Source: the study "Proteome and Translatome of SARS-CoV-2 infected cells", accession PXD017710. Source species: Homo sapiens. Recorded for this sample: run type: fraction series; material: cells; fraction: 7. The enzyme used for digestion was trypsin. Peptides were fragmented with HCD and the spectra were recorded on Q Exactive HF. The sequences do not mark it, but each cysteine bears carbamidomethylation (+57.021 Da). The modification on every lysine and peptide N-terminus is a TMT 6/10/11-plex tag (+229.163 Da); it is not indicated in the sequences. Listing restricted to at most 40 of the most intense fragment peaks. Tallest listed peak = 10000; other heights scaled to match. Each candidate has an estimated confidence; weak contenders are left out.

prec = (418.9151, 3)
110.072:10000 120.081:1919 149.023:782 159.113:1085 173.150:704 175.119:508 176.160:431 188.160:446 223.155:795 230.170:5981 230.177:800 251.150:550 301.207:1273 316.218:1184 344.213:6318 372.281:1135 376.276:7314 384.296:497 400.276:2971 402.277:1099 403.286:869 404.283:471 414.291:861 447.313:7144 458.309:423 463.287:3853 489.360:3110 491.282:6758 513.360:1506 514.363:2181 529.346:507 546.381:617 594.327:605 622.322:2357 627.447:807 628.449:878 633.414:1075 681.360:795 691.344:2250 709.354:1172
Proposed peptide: NFMSVAK (confidence 99%)
Formula: C51[13C]8H97N11[15N]2O14S
Monoisotopic mass: 1253.7208 Da
Precursor error: +2.1 ppm
Share of listed intensity explained: 59%
Backbone bonds with an ion: 6 of 6
Annotation:
y1 +K 376.276
y2 +A 447.313
y3 +V 546.381
y4 +S 633.414
b1 +N 344.213
b2 +F 491.282
b3 +M 622.322
b4 +S 709.354
b4-H2O 691.344
a1 316.218
a2 463.287
a3 594.327
a4 681.360
Imm-F 120.081
intact tag 230.170